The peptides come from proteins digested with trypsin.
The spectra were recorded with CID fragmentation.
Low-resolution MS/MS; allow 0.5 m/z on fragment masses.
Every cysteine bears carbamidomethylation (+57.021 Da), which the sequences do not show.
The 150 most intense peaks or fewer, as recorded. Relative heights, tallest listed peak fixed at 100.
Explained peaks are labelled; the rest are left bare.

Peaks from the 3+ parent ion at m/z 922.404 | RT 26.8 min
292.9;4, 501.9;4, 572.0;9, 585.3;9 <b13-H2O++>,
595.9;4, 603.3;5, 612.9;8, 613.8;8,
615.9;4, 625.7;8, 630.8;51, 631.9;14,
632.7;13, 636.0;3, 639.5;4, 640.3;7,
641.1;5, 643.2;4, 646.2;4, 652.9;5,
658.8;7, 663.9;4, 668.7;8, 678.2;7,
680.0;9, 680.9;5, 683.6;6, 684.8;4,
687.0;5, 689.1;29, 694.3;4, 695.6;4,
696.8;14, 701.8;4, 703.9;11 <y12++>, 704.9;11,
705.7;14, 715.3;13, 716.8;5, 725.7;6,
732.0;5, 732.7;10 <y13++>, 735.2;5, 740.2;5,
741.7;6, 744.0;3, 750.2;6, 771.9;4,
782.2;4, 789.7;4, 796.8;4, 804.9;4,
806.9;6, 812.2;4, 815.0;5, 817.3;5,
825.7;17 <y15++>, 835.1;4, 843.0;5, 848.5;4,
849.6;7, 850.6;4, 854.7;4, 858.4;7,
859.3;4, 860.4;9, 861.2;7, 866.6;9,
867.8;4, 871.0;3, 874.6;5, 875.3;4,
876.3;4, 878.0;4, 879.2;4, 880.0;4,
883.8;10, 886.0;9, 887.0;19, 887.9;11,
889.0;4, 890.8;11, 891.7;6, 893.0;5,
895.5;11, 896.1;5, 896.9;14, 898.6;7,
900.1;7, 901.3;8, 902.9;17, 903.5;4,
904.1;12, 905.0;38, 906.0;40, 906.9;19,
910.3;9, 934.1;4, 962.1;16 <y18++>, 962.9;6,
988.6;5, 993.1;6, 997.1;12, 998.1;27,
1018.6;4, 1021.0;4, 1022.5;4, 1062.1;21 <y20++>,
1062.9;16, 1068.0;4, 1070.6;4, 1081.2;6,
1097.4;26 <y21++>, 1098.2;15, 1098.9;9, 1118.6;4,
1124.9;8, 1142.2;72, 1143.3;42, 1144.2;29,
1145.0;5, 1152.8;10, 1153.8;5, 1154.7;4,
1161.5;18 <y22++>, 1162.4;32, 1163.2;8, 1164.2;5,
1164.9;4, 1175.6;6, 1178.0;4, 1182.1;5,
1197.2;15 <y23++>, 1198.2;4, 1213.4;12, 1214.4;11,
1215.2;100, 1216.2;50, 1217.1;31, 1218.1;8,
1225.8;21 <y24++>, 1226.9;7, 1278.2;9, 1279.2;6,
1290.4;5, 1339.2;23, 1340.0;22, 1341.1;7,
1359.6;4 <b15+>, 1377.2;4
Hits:
* ADEGAQAEAATTADGKPSEETQETDSR, near certain
PTMs: none | Monoisotopic mass: 2764.1907 Da | Matched intensity: 10%